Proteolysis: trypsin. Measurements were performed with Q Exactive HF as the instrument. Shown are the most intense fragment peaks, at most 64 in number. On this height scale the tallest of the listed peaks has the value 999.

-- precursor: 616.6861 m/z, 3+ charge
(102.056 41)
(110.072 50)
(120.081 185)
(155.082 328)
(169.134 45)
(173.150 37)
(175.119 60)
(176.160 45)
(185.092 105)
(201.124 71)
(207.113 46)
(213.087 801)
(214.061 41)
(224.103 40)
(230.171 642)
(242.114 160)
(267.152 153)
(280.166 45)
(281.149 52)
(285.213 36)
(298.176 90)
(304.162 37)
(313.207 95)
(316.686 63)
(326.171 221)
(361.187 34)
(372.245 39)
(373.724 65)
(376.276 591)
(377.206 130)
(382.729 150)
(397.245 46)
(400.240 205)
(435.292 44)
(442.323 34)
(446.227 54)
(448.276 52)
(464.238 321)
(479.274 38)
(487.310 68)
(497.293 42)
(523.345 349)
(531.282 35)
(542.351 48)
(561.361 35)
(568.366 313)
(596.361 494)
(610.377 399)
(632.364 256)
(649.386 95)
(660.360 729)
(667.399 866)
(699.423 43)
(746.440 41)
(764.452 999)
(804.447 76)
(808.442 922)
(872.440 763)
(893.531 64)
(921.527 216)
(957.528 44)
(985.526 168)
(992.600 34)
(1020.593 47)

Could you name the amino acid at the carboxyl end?
Residue: lysine (K).

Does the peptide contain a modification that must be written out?
Yes, list a TMT 6/10/11-plex tag on the N-terminus, oxidation on M1 and a TMT 6/10/11-plex tag on K13.

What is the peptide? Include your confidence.
(tmt)-M(ox)SPVPDLVPGSFK(tmt)
Reliability: 99%

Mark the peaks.
imm F = 120.08, internal-PG = 155.08, internal-SP = 185.09, internal-PD = 213.09, internal-PGS-H2O = 224.10, intact tag = 230.17, internal-PGS = 242.11, internal-PDL = 326.17, y5-H2O++ = 373.72, y1+ = 376.28, b1+ = 377.21, y5++ = 382.73, b2-CH4SO+ = 400.24, b2-H2O+ = 446.23, b2+ = 464.24, b3-CH4SO+ = 497.29, y2+ = 523.35, b4-CH4SO+ = 596.36, y3+ = 610.38, a4+ = 632.36, y4-H2O+ = 649.39, b4+ = 660.36, y4+ = 667.40, y5-H2O+ = 746.44, y5+ = 764.45, b6-CH4SO+ = 808.44, b6+ = 872.44, b7-CH4SO+ = 921.53, a7+ = 957.53, b7+ = 985.53, b8-CH4SO+ = 1020.59